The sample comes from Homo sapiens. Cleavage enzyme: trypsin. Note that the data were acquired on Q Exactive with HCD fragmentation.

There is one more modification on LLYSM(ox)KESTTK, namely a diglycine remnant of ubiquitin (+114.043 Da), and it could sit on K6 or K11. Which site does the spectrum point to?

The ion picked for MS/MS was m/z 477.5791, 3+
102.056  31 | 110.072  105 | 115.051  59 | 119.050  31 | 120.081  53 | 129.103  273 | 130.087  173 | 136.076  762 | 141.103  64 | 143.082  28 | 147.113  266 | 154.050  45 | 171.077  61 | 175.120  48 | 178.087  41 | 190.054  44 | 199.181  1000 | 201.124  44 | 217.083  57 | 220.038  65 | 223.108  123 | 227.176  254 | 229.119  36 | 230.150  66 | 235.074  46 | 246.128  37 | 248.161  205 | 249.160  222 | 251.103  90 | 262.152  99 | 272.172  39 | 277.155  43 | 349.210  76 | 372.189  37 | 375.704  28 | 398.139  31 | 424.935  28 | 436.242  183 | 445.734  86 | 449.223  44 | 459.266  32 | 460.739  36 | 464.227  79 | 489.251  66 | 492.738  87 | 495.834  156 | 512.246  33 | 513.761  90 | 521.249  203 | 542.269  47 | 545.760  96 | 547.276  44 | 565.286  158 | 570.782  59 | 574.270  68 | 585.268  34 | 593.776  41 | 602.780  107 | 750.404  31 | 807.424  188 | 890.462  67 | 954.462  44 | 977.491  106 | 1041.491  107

A modification at K6 accounts for y1 at 147.113, y2 at 248.161 and y4 at 436.242, whereas one at K11 does not. The modified residue is K6: LLYSM(ox)K(gg)ESTTK.

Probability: 99%
Interpreted peaks: 102.056: imm. E | 129.103: y1-H2O | 130.087: y1-NH3 | 136.076: imm. Y | 147.113: y1 | 199.181: a2 | 217.083: int. ES | 223.108: int. YS-CO | 227.176: b2 | 230.150: y2-H2O | 235.074: int. SM(ox) | 248.161: y2 | 249.160: int. LY-CO | 251.103: int. YS | 277.155: int. LY | 349.210: y3 | 372.189: int. K(gg)E | 398.139: int. YSM(ox) | 436.242: y4 | 459.266: b4-H2O | 489.251: y8-CH4SO^2 | 512.246: y8-H2O^2 | 521.249: y8^2 | 547.276: y5-H2O | 565.286: y5 | 570.782: y9-CH4SO^2 | 593.776: y9-H2O^2 | 602.780: y9^2 | 807.424: y6 | 890.462: y7-CH4SO | 954.462: y7 | 977.491: y8-CH4SO | 1041.491: y8